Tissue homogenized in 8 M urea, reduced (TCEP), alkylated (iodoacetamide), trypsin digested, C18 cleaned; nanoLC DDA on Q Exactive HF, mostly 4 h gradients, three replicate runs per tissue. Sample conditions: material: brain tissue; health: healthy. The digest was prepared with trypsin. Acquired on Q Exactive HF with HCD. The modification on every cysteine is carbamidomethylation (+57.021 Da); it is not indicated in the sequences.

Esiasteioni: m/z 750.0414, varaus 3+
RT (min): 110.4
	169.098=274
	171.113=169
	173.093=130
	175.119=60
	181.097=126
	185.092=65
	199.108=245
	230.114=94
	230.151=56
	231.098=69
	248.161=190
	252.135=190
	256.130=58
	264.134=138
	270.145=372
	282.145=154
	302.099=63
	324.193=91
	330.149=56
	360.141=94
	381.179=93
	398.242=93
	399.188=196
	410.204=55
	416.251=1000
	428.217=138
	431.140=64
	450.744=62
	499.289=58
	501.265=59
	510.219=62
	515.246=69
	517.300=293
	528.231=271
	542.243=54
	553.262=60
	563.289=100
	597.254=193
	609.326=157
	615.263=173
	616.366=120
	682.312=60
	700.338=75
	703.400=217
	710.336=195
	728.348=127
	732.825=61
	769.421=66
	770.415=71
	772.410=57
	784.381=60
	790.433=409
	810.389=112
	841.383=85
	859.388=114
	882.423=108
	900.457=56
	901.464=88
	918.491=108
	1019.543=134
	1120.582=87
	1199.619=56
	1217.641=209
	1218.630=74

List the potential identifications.
ATPATEESIMPTTQSSVTPATK - confident, 99%

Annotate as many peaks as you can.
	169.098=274 [int. PA]
	171.113=169 [int. TP-CO]
	173.093=130 [b2]
	175.119=60 [unknown]
	181.097=126 [int. TP-H2O]
	185.092=65 [unknown]
	199.108=245 [int. TP]
	230.114=94 [int. TQ]
	230.151=56 [y2-H2O]
	231.098=69 [int. TE]
	248.161=190 [y2]
	252.135=190 [b3-H2O]
	256.130=58 [unknown]
	264.134=138 [unknown]
	270.145=372 [b3]
	282.145=154 [unknown]
	302.099=63 [unknown]
	324.193=91 [unknown]
	330.149=56 [int. MPT]
	360.141=94 [int. TEE]
	381.179=93 [unknown]
	398.242=93 [y4-H2O]
	399.188=196 [int. PATE]
	410.204=55 [unknown]
	416.251=1000 [y4]
	428.217=138 [int. PTTQ]
	431.140=64 [unknown]
	450.744=62 [y9-H2O 2+]
	499.289=58 [y5-H2O]
	501.265=59 [y10-H2O 2+]
	510.219=62 [unknown]
	515.246=69 [int. PTTQS]
	517.300=293 [y5]
	528.231=271 [int. PATEE]
	542.243=54 [unknown]
	553.262=60 [b6-H2O]
	563.289=100 [unknown]
	597.254=193 [unknown]
	609.326=157 [y12 2+]
	615.263=173 [int. PATEES]
	616.366=120 [y6]
	682.312=60 [b7-H2O]
	700.338=75 [unknown]
	703.400=217 [y7]
	710.336=195 [unknown]
	728.348=127 [unknown]
	732.825=61 [unknown]
	769.421=66 [unknown]
	770.415=71 [unknown]
	772.410=57 [unknown]
	784.381=60 [unknown]
	790.433=409 [y8]
	810.389=112 [unknown]
	841.383=85 [unknown]
	859.388=114 [unknown]
	882.423=108 [b9-H2O]
	900.457=56 [unknown]
	901.464=88 [y9-NH3]
	918.491=108 [y9]
	1019.543=134 [y10]
	1120.582=87 [y11]
	1199.619=56 [y12-H2O]
	1217.641=209 [y12]
	1218.630=74 [unknown]